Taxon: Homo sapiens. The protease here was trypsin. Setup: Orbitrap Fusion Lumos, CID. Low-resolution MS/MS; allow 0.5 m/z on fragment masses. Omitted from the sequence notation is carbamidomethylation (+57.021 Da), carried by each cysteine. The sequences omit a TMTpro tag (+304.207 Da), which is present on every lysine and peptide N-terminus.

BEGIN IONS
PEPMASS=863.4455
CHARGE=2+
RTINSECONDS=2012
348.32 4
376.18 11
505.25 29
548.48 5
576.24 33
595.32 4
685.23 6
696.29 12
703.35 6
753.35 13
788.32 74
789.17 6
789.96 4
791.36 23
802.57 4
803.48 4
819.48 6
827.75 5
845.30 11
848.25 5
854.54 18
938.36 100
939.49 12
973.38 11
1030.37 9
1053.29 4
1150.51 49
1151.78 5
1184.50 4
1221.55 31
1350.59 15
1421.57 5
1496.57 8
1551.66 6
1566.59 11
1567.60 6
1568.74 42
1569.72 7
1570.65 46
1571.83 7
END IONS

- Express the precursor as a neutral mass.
  Mass (neutral) 1724.876 Da, computed as (m/z − 1.00728) × 2.

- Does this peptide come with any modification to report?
  Modifications to report: none.

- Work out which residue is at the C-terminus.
  Residue: arginine (R).

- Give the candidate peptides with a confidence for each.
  {"AEAPDGQGPGPQAAR": "99%"}

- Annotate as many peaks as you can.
  938.36 = y10, 788.32 = b5, 1150.51 = y12, 576.24 = b3, 1221.55 = y13, 505.25 = b2, 854.54 = precursor-H2O²⁺, 1350.59 = y14, 753.35 = y8, 939.49 = y10 isotope, 696.29 = y7, 973.38 = b7, 845.30 = b6, 376.18 = b1, 1030.37 = b8, 1551.66 = b14, 789.17 = b5 isotope, 1053.29 = y11, 348.32 = a1, 1184.50 = b10

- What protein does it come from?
  Protein phosphatase 1 regulatory subunit 12C (PPP1R12C, Q9BZL4), residues 609 to 623.

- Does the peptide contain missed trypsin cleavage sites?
  None were missed.

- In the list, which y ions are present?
  y7, y8, y10, y11, y12, y13 and y14.